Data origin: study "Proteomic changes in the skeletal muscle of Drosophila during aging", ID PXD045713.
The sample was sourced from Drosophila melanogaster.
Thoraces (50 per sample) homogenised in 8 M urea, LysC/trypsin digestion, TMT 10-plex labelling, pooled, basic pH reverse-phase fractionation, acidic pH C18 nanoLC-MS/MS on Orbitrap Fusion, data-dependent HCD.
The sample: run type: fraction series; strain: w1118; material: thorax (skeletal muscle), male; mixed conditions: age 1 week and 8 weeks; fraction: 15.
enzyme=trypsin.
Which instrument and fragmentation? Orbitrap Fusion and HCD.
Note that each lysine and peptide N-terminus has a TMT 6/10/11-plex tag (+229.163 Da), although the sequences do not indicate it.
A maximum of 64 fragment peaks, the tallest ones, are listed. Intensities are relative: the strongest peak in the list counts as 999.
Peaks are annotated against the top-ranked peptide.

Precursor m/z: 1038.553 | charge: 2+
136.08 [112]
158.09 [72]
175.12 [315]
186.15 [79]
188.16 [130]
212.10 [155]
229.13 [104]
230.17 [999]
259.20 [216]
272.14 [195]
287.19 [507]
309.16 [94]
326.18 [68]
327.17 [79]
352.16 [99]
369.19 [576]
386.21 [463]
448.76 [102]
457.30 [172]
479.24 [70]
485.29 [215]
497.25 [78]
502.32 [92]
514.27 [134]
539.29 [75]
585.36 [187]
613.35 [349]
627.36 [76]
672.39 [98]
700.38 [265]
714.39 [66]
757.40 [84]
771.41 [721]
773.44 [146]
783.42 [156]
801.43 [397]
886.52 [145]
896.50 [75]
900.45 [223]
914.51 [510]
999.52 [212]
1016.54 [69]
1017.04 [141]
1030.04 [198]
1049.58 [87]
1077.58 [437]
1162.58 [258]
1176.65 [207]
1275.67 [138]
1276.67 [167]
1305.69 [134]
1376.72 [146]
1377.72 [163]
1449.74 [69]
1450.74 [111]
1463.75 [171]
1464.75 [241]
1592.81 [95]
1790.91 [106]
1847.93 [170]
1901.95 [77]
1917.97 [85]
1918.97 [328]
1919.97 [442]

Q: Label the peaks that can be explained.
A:
| m/z | ion |
|---|---|
| 136.08 | imm(Y) |
| 158.09 | y1-NH3 |
| 175.12 | y1 |
| 212.10 | PN internal |
| 230.17 | cleaved tag |
| 259.20 | a1 |
| 272.14 | y2-NH3 |
| 287.19 | b1 |
| 309.16 | PTQ-H2O internal |
| 327.17 | PTQ internal |
| 369.19 | y3-NH3 |
| 386.21 | y3 |
| 457.30 | a3 |
| 485.29 | b3 |
| 497.25 | y4-NH3 |
| 514.27 | y4 |
| 585.36 | a4 |
| 613.35 | b4 |
| 627.36 | y5 |
| 672.39 | a5 |
| 700.38 | b5 |
| 714.39 | y6 |
| 771.41 | y7 |
| 773.44 | a6 |
| 783.42 | b6-H2O |
| 801.43 | b6 |
| 886.52 | a7 |
| 896.50 | b7-H2O |
| 900.45 | y8 |
| 914.51 | b7 |
| 999.52 | y9 |
| 1030.04 | precursor-NH3^2 |
| 1049.58 | a8 |
| 1077.58 | b8 |
| 1162.58 | y10 |
| 1176.65 | b9 |
| 1275.67 | y11 |
| 1276.67 | y11 13C |
| 1305.69 | b10 |
| 1376.72 | y12 |
| 1377.72 | y12 13C |
| 1449.74 | b12 |
| 1450.74 | b12 13C |
| 1463.75 | y13 |
| 1464.75 | y13 13C |

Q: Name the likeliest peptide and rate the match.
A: GPTQSTLYVEGSLQPNR (prob. 99%)

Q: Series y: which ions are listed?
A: y1, y3, y4, y5, y6, y7, y8, y9, y10, y11, y12 and y13.

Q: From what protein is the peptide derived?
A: Tequila, isoform G (teq, Q9VSU2), residues 1619 to 1635.

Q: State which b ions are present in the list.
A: b1, b3, b4, b5, b6, b7, b8, b9, b10 and b12.

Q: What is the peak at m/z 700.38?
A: Ion: b5. m/z: 700.38. Corresponds to the first 5 residues (GPTQS), charge 1+.